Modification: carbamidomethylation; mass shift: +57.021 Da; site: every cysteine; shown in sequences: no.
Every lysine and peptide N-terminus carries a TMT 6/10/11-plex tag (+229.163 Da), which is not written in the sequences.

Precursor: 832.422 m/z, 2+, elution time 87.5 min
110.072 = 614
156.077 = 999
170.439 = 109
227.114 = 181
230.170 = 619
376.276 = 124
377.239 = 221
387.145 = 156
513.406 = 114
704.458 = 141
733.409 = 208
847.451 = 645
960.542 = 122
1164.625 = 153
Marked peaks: 156.077 y1, 847.451 b5, 230.170 intact tag, 110.072 immonium H, 377.239 b1, 733.409 b4, 227.114 y2, 387.145 y3, 1164.625 b8, 960.542 b6
Candidate: FIQDNIFGICAH
Reliability: very high, 99%
Modified residues: only the fixed ones
Calculated mass: 1662.8391 Da
Explained intensity: 89%
Bond coverage: 8 of 11
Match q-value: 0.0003
Protein: Protein disulfide-isomerase (pdia3, A0A8M1NXI0)
Location: 225-236
Neutral mass: 1662.829 Da

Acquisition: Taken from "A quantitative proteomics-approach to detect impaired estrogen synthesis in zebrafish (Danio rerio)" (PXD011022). Sample species: Danio rerio. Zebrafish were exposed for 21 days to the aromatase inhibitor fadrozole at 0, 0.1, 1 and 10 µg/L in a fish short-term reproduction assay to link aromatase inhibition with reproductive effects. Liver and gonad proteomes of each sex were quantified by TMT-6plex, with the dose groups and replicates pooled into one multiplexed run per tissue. The digesting enzyme was trypsin. Measurements were performed with Q Exactive as the instrument.